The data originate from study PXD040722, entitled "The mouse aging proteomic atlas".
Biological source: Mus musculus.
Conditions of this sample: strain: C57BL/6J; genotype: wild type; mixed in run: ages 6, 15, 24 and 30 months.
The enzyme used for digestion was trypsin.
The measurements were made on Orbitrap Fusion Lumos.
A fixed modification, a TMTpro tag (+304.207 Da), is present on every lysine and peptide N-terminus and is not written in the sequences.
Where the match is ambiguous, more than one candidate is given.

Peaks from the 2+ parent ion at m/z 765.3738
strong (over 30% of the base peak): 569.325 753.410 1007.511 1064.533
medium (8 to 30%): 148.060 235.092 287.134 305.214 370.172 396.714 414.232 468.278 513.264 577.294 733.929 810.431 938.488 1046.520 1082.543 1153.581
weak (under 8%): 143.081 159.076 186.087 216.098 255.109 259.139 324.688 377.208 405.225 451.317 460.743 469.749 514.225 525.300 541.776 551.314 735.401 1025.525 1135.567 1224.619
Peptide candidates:
  YTPSGQSGAAASE, probability 99%
Chemical formula: C58[13C]7H101N15[15N]2O25
Error: +0.0 ppm
Bonds covered: 11 of 12
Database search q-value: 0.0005
Source protein: Fructose-bisphosphate aldolase A (Aldoa, P05064)
Residues: 343-355
Species: Mus musculus
Stretches of unproven order: P3-S4
Identified fragments:
569.325  b2
1064.533  b8-H2O
1007.511  b7-H2O
753.410  b4
468.278  b1
235.092  y2
810.431  b5
938.488  b6
148.060  y1
370.172  int PSGQ
1153.581  b9
305.214  whole tag
1082.543  b8
287.134  int SGAA
735.401  b4-H2O
216.098  int QS
159.076  int AS
551.314  b2-H2O
143.081  int AA
186.087  int GQ
1025.525  b7
1135.567  b9-H2O
514.225  int PSGQSG
1224.619  b10